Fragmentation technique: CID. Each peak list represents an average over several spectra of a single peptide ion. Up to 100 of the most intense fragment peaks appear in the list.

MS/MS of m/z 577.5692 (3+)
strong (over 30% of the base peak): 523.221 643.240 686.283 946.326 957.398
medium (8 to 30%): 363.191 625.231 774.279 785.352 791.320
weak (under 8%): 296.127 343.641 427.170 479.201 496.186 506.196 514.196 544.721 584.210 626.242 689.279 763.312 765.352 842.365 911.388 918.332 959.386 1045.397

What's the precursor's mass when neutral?
The neutral mass is 1729.686 Da, from (m/z − 1.00728) × 3.

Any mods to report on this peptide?
Yes (deamidation on N8 and carbamidomethylation on C12).

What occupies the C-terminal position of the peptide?
Arginine (R).

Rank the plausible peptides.
SHAMSEMN[Deamidated]GVYC[Carbamidomethyl]STR (almost certain, 99%)

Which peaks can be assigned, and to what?
296.127 (b3), 343.641 (y5^2+), 363.191 (y3), 427.170 (b4), 479.201 (y8^2+), 496.186 (b5-18), 506.196 (y4-17), 514.196 (b5), 523.221 (y4), 544.721 (y9^2+), 625.231 (b6-18), 626.242 (b6-18 iso1), 643.240 (b6), 686.283 (y5), 774.279 (b7), 785.352 (y6), 842.365 (y7), 918.332 (a9), 946.326 (b9), 957.398 (y8), 1045.397 (b10)

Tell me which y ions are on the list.
y3, y4, y5, y6, y7, y8 and y9.

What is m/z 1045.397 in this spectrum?
Assignment for m/z 1045.397: b10, i.e. the first 10 residues (SHAMSEMNGV), charge 1+.